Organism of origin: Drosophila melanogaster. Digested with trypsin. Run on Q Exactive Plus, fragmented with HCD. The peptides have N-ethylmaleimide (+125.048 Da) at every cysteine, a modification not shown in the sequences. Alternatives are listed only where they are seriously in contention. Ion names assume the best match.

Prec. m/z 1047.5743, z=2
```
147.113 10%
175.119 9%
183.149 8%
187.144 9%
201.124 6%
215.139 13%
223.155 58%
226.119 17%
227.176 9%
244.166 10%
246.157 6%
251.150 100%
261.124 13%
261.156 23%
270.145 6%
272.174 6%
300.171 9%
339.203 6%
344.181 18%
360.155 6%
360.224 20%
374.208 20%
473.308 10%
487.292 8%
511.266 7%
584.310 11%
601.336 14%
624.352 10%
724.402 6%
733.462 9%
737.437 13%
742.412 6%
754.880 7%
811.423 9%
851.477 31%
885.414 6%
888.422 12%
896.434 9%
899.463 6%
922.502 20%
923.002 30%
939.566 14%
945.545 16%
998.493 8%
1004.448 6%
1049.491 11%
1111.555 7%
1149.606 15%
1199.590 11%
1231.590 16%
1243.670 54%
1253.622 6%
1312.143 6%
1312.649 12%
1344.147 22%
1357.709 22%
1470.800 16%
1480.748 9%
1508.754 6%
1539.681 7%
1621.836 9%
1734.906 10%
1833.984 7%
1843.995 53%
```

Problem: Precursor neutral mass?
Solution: Taking the proton mass 1.00728 off the m/z and then multiplying by 2 gives 2093.134 Da.

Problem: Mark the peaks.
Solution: 251.150: b(2), 223.155: a(2), 1243.670: y(11), 1843.995: y(16), 851.477: b(7), 923.002: y(16)^2+ M+1, 261.156: y(2), 1357.709: y(12), 360.224: y(3), 374.208: int LPY, 922.502: y(16)^2+, 1470.800: y(13), 945.545: y(8), 1149.606: b(10), 601.336: int PYLLN, 261.124: int PY, 737.437: b(6), 473.308: y(4), 147.113: y(1), 624.352: b(5), 1621.836: b(14), 227.176: int LL, 733.462: y(6), 811.423: b(14)^2+, 487.292: int LPYL, 754.880: b(13)^2+, 1833.984: b(16), 511.266: b(4), 1508.754: b(13), 360.155: int PDF

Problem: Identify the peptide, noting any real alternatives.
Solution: HLPYLLNPSNPDFLIVNK - almost certain

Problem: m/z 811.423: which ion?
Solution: The peak at m/z 811.423 belongs to b(14)^2+, i.e. the first 14 residues (HLPYLLNPSNPDFL), charge 2+.

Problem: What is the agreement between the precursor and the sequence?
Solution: The calculated m/z comes out at 1047.5728, for an error of +1.5 ppm.

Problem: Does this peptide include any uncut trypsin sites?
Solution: Missed cleavages: none.

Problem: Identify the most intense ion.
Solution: m/z 251.150, ion b(2), the first 2 residues (HL), charge 1+.